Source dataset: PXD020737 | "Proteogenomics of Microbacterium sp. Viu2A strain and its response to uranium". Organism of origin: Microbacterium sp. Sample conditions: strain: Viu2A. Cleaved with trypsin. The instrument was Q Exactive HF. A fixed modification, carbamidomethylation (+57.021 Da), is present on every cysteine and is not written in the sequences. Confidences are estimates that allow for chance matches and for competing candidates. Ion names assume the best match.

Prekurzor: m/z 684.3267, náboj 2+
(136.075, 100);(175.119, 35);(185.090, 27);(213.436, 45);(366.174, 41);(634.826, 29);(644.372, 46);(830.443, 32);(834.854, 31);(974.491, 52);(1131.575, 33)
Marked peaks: 136.075 is immonium Y, 175.119 is y(1), 644.372 is y(6), 830.443 is y(8), 974.491 is y(10)
Suggested sequence: ETYGSADGVALER (highly likely, 90%)
Modifications: none; Intensity explained: 56%; Observed mass: 1366.639 Da